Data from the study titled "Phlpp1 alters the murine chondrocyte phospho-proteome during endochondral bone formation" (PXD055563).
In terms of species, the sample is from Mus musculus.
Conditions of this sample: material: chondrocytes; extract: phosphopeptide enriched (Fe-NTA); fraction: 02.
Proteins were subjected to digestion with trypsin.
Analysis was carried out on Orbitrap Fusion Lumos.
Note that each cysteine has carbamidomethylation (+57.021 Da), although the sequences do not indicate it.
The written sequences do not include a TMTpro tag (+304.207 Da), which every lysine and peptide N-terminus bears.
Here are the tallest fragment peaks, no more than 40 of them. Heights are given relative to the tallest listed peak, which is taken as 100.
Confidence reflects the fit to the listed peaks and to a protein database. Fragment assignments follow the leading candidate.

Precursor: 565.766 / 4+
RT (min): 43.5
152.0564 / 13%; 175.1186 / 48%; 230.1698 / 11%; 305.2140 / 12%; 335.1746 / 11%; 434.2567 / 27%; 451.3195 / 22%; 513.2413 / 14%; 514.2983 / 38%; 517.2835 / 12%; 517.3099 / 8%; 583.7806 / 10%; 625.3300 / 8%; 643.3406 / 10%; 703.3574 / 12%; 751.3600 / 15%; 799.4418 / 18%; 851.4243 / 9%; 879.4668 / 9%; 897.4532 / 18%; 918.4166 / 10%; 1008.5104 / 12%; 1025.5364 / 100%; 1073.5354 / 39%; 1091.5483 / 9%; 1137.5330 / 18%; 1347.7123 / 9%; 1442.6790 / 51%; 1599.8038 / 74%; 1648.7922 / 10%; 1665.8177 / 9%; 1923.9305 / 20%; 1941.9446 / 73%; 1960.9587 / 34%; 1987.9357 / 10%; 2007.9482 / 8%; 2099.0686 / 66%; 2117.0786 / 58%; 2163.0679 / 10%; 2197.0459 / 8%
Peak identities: 175.1186 = y1 +R, 514.2983 = y4 +PLE, 643.3406 = y5 +E, 799.4418 = y6 +R, 1025.5364 = y8 +PE, 434.2567 = b1 +E, 751.3600 = b4 +MAD, 625.3300 = y5-H2O, 1008.5104 = y8-NH3, 1137.5330 = b7-H3PO4, 1987.9357 = b14-H3PO4, 305.2140 = cleaved tag
Proposed peptide: EMADRM(+15.99)T(+79.97)PEREPLER (confidence 0.95)
PTMs: oxidation on M6 and phosphorylation on T7; Theoretical neutral mass: 2259.0350 Da; Share of listed intensity explained: 33%; Cleavages seen: 7 of 14; Source protein: Mediator of DNA damage checkpoint protein 1 (Mdc1, Q5PSV9); Position in protein: 776-790; Organism: Mus musculus; Neutral mass: 2259.035 Da; Residues whose order the peaks leave open: M2-D4, R5-T7, P8-E9, P12-E14